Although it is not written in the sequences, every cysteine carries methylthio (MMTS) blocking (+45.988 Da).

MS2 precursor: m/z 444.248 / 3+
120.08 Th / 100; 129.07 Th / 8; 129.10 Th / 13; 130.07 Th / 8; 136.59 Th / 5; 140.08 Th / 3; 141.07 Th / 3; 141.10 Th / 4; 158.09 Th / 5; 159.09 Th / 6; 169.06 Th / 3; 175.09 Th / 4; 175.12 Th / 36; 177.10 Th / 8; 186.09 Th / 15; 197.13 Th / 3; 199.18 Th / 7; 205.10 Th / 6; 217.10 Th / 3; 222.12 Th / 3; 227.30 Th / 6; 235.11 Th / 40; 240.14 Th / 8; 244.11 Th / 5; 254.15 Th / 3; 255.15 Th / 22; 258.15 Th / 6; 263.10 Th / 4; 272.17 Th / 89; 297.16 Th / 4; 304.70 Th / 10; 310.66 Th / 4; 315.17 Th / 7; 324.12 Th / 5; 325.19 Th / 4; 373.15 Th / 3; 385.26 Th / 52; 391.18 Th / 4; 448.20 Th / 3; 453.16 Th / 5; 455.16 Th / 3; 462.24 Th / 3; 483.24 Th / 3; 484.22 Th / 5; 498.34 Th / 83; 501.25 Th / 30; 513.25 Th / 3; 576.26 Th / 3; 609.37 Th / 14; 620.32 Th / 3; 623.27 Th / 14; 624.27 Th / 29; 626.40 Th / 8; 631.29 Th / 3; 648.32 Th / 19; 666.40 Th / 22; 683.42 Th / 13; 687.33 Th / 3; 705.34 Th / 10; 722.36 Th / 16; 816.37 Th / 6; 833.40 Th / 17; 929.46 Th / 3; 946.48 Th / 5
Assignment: KEWGFGQLIPR (0.98)
Bonds covered: 8 of 10
Observed mass: 1329.722 Da
Order not shown by the fragments: K1-E2, W3-G4
Explained peaks: [(175.12, "y_1"), (272.17, "y_2"), (136.59, "y_2^2+"), (385.26, "y_3"), (498.34, "y_4"), (626.40, "y_5"), (683.42, "y_6"), (258.15, "b_2"), (501.25, "b_4"), (648.32, "b_5"), (705.34, "b_6"), (833.40, "b_7"), (946.48, "b_8"), (158.09, "y_1-17"), (255.15, "y_2-17"), (609.37, "y_5-17"), (666.40, "y_6-17"), (240.14, "b_2-18"), (483.24, "b_4-18"), (484.22, "b_4-17"), (631.29, "b_5-17"), (687.33, "b_6-18"), (816.37, "b_7-17"), (929.46, "b_8-17"), (620.32, "a_5"), (177.10, "int(GF-28)"), (186.09, "int(GQ)"), (205.10, "int(GF)"), (244.11, "int(WG)"), (373.15, "int(EWG)"), (391.18, "int(WGF)"), (448.20, "int(WGFG)"), (120.08, "imm F"), (159.09, "imm W")]

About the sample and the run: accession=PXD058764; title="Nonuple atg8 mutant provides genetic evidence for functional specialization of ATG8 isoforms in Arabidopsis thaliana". The origin of the sample is Arabidopsis thaliana. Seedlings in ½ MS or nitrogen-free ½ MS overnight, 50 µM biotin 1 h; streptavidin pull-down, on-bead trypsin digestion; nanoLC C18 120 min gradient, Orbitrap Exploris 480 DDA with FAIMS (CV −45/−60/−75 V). The sample: strain: Col-0; material: seedlings, 7-day-old; extract: streptavidin pull-down of biotinylated proteins, on-bead trypsin digest. Proteolysis: trypsin. MS/MS on Orbitrap Exploris 480, fragmentation by HCD.